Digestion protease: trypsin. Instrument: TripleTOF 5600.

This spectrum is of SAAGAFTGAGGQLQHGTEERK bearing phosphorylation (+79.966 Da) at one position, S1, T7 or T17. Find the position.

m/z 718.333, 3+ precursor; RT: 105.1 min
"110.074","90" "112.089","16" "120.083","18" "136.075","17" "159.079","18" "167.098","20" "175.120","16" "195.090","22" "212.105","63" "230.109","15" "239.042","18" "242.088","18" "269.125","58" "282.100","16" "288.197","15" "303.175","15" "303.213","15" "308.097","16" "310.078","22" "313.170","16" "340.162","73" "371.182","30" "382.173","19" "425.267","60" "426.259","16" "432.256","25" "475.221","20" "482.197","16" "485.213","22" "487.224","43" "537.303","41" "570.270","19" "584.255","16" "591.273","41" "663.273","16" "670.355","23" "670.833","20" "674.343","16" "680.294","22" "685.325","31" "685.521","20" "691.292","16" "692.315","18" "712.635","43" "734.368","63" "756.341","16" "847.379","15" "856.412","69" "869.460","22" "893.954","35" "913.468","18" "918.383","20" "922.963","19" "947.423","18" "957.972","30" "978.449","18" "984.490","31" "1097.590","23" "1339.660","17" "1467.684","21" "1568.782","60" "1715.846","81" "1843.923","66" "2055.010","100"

With the modification at S1, the peptide reads S[+79.9663]AAGAFTGAGGQLQHGTEERK. Supporting ion data: y15 at 1568.782, y16 at 1715.846 and y18 at 1843.923. Fit: S1, not T7. y7 at 856.412, y16 at 1715.846 and y18 at 1843.923 will fit S1 but will not fit T17.

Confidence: 99%
Peak annotations: 110.074 [imm. H], 120.083 [imm. F], 212.105 [b3-98], 239.042 [b2], 269.125 [b4-98], 303.213 [y2], 310.078 [b3], 340.162 [b5-98], 432.256 [y3], 487.224 [b6-98], 734.368 [y14^2+], 856.412 [y7], 893.954 [y17^2+], 913.468 [y18-18^2+], 957.972 [y19^2+], 984.490 [y8], 1097.590 [y9], 1339.660 [y12], 1568.782 [y15], 1715.846 [y16], 1843.923 [y18]